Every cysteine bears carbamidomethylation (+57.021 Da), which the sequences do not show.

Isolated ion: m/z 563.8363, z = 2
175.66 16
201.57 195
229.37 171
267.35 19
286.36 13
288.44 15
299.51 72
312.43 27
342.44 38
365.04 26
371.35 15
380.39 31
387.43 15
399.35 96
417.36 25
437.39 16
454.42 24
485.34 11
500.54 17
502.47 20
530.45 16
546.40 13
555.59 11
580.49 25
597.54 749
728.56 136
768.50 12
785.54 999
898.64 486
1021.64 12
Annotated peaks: y7 = 785.54, y5 = 597.54, y8 = 898.64, b2 = 229.37, y6 = 728.56, b4 = 399.35, y5(2+) = 299.51, b3 = 342.44, y6(2+) = 365.04, y5-NH3 = 580.49, y4 = 500.54, b5 = 530.45, y3 = 387.43
Candidates:
- DLLGMPLVLR: 0.99
Formula: C51H91N13O13S
Precursor error: +0.0 ppm
Share of listed intensity explained: 86%
Precursor neutral mass: 1125.658 Da
Residues whose order the peaks leave open: D1-L2, V8-R10

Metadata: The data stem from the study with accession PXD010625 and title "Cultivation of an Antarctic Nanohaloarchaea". The sample: run type: fraction series; organism: Candidatus Nanohaloarchaeum antarcticus with Halorubrum lacusprofundi (enrichment co-culture); material: cells (whole cell protein extract); extract: SDS-PAGE gel slice, in-gel trypsin digest; fraction: gel slice below 52 kDa. The proteins had been digested by trypsin. The instrument was Orbitrap Fusion Lumos. The fragment scans are low resolution (about ±0.5 m/z).